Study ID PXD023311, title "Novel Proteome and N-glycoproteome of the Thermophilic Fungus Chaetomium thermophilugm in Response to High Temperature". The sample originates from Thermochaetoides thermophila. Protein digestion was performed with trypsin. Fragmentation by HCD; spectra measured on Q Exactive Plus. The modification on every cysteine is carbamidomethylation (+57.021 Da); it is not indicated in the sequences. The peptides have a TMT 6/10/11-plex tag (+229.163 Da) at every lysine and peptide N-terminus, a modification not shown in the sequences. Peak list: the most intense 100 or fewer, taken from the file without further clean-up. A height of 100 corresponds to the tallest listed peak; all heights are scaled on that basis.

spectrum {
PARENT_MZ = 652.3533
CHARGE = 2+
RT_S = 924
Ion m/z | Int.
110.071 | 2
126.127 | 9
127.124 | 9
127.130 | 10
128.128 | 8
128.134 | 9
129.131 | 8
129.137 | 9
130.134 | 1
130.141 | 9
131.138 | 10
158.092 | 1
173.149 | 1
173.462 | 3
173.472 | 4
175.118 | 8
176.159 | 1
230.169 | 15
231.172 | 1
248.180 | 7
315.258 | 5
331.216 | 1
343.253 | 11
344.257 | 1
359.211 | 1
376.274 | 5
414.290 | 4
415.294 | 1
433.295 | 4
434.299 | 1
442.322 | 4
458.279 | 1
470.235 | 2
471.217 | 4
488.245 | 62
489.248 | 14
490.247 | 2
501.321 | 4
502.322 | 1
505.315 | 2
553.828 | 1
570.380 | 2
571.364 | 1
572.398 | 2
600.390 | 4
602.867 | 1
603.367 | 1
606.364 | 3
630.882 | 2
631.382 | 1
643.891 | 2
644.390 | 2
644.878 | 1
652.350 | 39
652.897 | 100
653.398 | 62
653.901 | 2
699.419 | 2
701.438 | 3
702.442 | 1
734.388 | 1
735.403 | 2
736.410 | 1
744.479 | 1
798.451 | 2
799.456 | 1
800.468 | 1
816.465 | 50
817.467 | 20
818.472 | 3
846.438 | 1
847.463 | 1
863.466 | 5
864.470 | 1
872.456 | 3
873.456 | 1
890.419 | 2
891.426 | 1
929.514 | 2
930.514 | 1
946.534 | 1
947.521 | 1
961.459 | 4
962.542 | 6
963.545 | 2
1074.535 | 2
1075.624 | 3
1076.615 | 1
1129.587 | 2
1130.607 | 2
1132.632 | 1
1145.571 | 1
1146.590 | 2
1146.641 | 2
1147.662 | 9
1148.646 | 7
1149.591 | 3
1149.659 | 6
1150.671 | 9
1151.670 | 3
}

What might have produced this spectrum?
LASVTDPSER
ID confidence: 99%

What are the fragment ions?
| m/z | ion |
|---|---|
| 126.127 | tag reporter |
| 127.124 | tag reporter |
| 127.130 | tag reporter |
| 128.128 | tag reporter |
| 128.134 | tag reporter |
| 129.131 | tag reporter |
| 129.137 | tag reporter |
| 130.134 | tag reporter |
| 130.141 | tag reporter |
| 131.138 | tag reporter |
| 158.092 | y1-17 |
| 175.118 | y1 |
| 230.169 | cleaved tag |
| 231.172 | cleaved tag iso1 |
| 315.258 | a1 |
| 343.253 | b1 |
| 344.257 | b1 iso1 |
| 414.290 | b2 |
| 415.294 | b2 iso1 |
| 470.235 | y4-18 |
| 471.217 | y4-17 |
| 488.245 | y4 |
| 489.248 | y4 iso1 |
| 490.247 | y4 iso2 |
| 501.321 | b3 |
| 502.322 | b3 iso1 |
| 572.398 | a4 |
| 600.390 | b4 |
| 652.350 | prec^2+ |
| 701.438 | b5 |
| 702.442 | b5 iso1 |
| 798.451 | b6-18 |
| 799.456 | b6-18 iso1 |
| 816.465 | b6 |
| 817.467 | b6 iso1 |
| 818.472 | b6 iso2 |
| 890.419 | y8 |
| 891.426 | y8 iso1 |
| 961.459 | y9 |
| 1129.587 | b9 |
Likely interfering peptide: LVQETEK (2+), giving y1 376.274, b2 442.322, y2 505.315, b3 570.380, y3 606.364, b4 699.419, y4 735.403, b5 800.468, y5 863.466, b6 929.514